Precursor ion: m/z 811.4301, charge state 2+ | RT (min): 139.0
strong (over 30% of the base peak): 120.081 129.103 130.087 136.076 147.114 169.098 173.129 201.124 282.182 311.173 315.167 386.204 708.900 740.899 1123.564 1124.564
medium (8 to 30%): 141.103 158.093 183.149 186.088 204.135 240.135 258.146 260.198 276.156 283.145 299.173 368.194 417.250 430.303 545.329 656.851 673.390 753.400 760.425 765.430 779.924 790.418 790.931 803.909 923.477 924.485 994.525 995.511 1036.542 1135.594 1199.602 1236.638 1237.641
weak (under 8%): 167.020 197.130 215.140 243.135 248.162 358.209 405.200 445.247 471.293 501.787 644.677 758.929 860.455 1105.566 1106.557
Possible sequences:
  SINAIEAYSGAN[+0.9840]GILK (99%)
Mass error: +6.0 ppm | Backbone bonds with an ion: 12 of 15 | From protein: 3-hydroxyisobutyrate dehydrogenase, mitochondrial (HIBADH, P31937) | Protein positions: 106-121 | Protein's organism: Homo sapiens | Precursor neutral mass: 1620.846 Da
Marked peaks: y1 = 147.114, y2 = 260.198, y4 = 430.303, y5 = 545.329, y7 = 673.390, y8 = 760.425, y9 = 923.477, y10 = 994.525, y11 = 1123.564, y12 = 1236.638, b2 = 201.124, b3 = 315.167, b4 = 386.204, y1-H2O = 129.103, y1-NH3 = 130.087, y11-H2O = 1105.566, b4-H2O = 368.194, a2 = 173.129, a4 = 358.209, int(INA) = 299.173, immonium Y = 136.076, y9 M+1 = 924.485, y11 M+1 = 1124.564, y12 M+1 = 1237.641

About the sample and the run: The sample was obtained from Homo sapiens. How were the ions fragmented? By HCD.